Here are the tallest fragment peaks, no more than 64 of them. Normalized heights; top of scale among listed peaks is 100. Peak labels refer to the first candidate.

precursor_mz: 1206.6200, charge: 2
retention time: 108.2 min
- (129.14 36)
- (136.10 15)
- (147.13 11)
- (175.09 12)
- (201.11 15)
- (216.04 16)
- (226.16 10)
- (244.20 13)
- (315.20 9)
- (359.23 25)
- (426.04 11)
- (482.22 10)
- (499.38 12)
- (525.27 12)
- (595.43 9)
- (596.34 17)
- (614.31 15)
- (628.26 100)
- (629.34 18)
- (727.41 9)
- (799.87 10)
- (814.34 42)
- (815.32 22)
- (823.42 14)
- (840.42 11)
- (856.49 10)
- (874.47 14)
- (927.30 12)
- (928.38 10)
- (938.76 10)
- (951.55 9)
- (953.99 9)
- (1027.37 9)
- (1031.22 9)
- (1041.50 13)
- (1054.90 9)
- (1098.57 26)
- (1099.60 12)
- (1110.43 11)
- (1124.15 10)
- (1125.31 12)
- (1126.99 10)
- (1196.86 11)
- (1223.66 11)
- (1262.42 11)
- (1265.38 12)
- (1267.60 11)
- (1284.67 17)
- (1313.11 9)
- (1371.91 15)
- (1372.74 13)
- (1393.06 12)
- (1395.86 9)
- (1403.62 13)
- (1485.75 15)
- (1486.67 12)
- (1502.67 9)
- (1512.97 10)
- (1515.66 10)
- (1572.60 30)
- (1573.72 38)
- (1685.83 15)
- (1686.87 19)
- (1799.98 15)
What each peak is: 175.09 = y1 | 201.11 = a2 | 359.23 = y3 | 525.27 = b5-18 | 596.34 = b6-18 | 614.31 = b6 | 628.26 = y6 | 629.34 = y6 iso1 | 727.41 = b7 | 814.34 = y7 | 815.32 = y7 iso1 | 823.42 = b8-17 | 840.42 = b8 | 1041.50 = y9 or b10 | 1098.57 = y10 | 1099.60 = y10 iso1 | 1267.60 = y11-17 | 1284.67 = y11 | 1485.75 = y13 or b14 | 1572.60 = y14 | 1685.83 = y15 | 1686.87 = y15 iso1
Match: EVSQVALLSNSWGNIWPGDAIR [99%]
Mods: none
Molecular formula: C108H166N30O33
Monoisotopic mass: 2411.2234 Da
Mass error: +0.9 ppm
Cleavages seen: 9 of 21
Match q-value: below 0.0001
Precursor neutral mass: 2411.225 Da
Residues the ladder does not order: E1-A6, S9-S11, G13-I15, P17-D19, A20-I21

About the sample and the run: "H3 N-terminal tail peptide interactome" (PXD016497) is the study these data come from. The sample was obtained from Xenopus laevis. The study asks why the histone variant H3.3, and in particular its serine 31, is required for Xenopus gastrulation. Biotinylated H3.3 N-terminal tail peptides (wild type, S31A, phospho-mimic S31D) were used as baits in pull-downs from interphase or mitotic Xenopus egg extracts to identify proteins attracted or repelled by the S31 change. The peptides come from proteins digested with trypsin. Mass spectrometer: Orbitrap Fusion. Fragmentation method: HCD. The fragment scans are low resolution (about ±0.5 m/z).